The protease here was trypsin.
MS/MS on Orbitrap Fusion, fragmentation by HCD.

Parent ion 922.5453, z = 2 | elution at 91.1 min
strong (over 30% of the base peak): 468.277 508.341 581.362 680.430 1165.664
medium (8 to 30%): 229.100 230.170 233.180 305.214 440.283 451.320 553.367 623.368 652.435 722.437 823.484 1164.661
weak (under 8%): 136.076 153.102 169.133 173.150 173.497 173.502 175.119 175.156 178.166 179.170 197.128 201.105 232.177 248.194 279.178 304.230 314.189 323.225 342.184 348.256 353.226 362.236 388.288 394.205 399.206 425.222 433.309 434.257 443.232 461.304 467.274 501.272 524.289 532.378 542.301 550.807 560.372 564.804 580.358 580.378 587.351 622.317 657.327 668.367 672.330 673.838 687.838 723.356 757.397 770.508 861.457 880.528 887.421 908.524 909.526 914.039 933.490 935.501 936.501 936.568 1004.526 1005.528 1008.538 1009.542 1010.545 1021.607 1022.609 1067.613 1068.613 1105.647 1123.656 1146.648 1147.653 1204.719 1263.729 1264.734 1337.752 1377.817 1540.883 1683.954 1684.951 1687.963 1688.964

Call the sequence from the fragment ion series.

The precursor, m/z 922.5453 with charge state 2+, has neutral mass 1843.076 Da.

y series from the C-terminal end, starting value H2O + H+ (19.018):
y1 451.320: +432.302 = K(+304.21)
y2 508.341: +57.021 = G
y3 623.368: +115.027 = D
y4 722.437: +99.069 = V
y5 823.484: +101.047 = T
y6 936.568: +113.084 = L/I
y7 1067.613: +131.045 = M
y8 1164.661: +97.048 = P
y9 1263.729: +99.068 = V
What is left from the last y ion to MH+: 580.35 = a gap that could be L/I + Y, after taking off the terminal +304.21

Starting from a proton (1.007), the b series reads from the N-terminus:
b1 468.277: +467.270 = Y with the terminal +304.21
b2 581.362: +113.085 = L/I
b3 680.430: +99.068 = V
b5 908.524: +228.094 = a gap that could be D + L/I, or E + V, or M + P, or N + N
b6 1021.607: +113.083 = L/I

Match: [TMTpro]-YIVPMITVDGK[TMTpro], calculated mass 1843.077 Da. Note that the steps do not separate L from I.

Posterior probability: 99%
Annotated peaks: {"136.076": "immonium Y", "169.133": "internal VP-CO", "197.128": "internal VP", "201.105": "internal PM-CO", "229.100": "internal PM", "305.214": "tag ion", "342.184": "internal PMI", "433.309": "y1-H2O", "440.283": "a1", "443.232": "internal PMIT", "451.320": "y1", "468.277": "b1", "508.341": "y2", "542.301": "internal PMITV", "553.367": "a2", "581.362": "b2", "623.368": "y3", "652.435": "a3", "657.327": "internal PMITVD", "680.430": "b3", "722.437": "y4", "823.484": "y5", "880.528": "a5", "908.524": "b5", "909.526": "b5+i", "914.039": "p-NH3(2+)", "936.568": "y6", "1021.607": "b6", "1022.609": "b6+i", "1067.613": "y7", "1146.648": "y8-H2O", "1164.661": "y8", "1263.729": "y9", "1264.734": "y9+i"}